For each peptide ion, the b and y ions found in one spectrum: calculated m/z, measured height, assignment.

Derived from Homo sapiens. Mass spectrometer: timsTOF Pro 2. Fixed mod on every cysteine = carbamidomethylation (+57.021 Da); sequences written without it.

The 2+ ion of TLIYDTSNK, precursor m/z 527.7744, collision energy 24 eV
215.139	265	b2
261.156	180	y2
328.223	206	b3
449.235	130	y4
491.286	129	b4
564.262	181	y5
606.313	135	b5
707.361	183	b6
727.326	929	y6
840.410	999	y7
953.494	158	y8

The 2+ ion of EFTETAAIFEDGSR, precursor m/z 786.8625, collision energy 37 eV
378.166	544	b3
507.209	743	b4
563.242	391	y5
608.256	743	b5
710.310	999	y6
750.330	570	b7
823.394	493	y7
863.415	455	b8
894.432	211	y8
965.469	468	y9
1066.516	435	y10
1195.559	634	y11

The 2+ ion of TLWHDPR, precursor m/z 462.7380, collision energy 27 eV
175.119	272	y1
215.139	159	b2
272.172	999	y2
387.199	166	y3
524.258	210	y4
538.277	178	b4
653.304	300	b5
710.337	139	y5
823.421	200	y6

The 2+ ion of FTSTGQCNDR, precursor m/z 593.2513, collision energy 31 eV
564.219	999	y4
622.283	254	b6
692.278	611	y5
749.299	650	y6
850.347	293	y7
937.379	864	y8
1038.427	190	y9

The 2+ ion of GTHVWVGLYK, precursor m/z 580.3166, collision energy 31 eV
296.135	309	b3
310.176	455	y2
395.204	769	b4
423.260	361	y3
480.282	439	y4
579.350	382	y5
581.283	570	b5
680.352	382	b6
737.373	460	b7
765.429	999	y6
850.457	115	b8
864.498	476	y7
1001.557	303	y8
1013.520	392	b9